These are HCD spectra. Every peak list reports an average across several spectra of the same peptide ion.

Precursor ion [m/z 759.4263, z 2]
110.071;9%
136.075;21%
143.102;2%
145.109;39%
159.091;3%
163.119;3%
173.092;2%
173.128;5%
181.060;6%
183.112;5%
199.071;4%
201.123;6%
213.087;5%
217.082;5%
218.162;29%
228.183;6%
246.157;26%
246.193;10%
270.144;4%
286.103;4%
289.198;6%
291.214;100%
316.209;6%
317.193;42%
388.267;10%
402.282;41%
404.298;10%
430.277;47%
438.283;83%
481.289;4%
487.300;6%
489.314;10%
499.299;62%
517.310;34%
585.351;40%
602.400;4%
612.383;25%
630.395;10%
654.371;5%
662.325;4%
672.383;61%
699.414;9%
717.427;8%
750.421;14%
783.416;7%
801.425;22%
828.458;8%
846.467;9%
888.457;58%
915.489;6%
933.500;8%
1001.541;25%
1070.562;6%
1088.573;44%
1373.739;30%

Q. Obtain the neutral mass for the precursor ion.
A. Taking the proton mass 1.00728 off the m/z and then multiplying by 2 gives 1516.838 Da.

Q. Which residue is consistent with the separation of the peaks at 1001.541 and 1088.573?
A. The gap amounts to 87.032; the matching residue is serine (S) at residue mass 87.032.

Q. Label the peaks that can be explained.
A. 145.109 -> intact tag | 173.128 -> internal LS-CO | 183.112 -> internal LS-H2O | 199.071 -> internal SE-H2O | 201.123 -> internal LS | 217.082 -> internal SE | 218.162 -> a1 | 246.157 -> b1 | 289.198 -> a2 | 291.214 -> y1 | 317.193 -> b2 | 402.282 -> a3 | 430.277 -> b3 | 438.283 -> y2 | 489.314 -> a4 | 499.299 -> b4-H2O | 517.310 -> b4 | 585.351 -> y3 | 602.400 -> a5 | 612.383 -> b5-H2O | 630.395 -> b5 | 654.371 -> y4-H2O | 672.383 -> y4 | 699.414 -> b6-H2O | 717.427 -> b6 | 750.421 -> prec-H2O++ | 783.416 -> y5-H2O | 801.425 -> y5 | 828.458 -> b7-H2O | 846.467 -> b7 | 888.457 -> y6 | 915.489 -> b8-H2O | 933.500 -> b8 | 1001.541 -> y7 | 1070.562 -> y8-H2O | 1088.573 -> y8

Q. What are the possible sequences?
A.
- [iTRAQ4plex]-TALSLSESFFK[iTRAQ4plex]	0.99

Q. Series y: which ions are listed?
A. y1, y2, y3, y4, y5, y6, y7 and y8.

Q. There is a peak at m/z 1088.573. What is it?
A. At m/z 1088.573 the ion is y8, which denotes the last 8 residues (SLSESFFK), charge 1+.

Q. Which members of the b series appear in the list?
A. b1, b2, b3, b4, b5, b6, b7 and b8.